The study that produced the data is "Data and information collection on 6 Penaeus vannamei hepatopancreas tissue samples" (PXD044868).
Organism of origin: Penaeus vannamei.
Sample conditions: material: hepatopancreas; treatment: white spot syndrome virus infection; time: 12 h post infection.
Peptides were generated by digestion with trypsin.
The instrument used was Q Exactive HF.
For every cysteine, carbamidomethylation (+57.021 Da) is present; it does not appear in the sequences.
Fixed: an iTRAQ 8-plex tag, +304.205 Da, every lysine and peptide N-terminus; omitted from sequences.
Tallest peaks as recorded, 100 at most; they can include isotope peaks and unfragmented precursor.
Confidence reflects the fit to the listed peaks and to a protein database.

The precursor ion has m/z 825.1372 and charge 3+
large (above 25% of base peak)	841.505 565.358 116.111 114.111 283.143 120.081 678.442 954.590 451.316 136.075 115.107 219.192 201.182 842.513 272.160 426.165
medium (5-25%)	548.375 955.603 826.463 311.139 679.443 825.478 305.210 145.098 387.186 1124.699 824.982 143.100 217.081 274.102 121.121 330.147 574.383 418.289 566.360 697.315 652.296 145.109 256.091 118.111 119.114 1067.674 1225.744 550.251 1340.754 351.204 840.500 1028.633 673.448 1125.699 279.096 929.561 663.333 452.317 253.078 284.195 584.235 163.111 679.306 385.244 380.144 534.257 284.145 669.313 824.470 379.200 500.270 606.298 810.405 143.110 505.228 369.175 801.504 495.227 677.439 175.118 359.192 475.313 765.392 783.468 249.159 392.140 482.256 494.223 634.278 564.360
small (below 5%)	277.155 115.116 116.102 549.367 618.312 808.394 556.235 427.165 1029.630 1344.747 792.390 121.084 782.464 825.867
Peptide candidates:
* GLVVQQVYDQGTVFSPK, probability 0.70
Precursor neutral mass: 2472.390 Da
Annotated peaks: 114.111 reporter ion, 115.107 reporter ion, 115.116 reporter ion, 116.102 reporter ion, 116.111 reporter ion, 118.111 reporter ion, 119.114 reporter ion, 121.121 reporter ion, 136.075 Imm-Y, 305.210 intact tag, 451.316 y1, 452.317 y1 iso1, 475.313 b2, 574.383 b3, 673.448 b4, 782.464 y4, 801.504 b5, 929.561 b6, 1028.633 b7, 1029.630 b7 iso1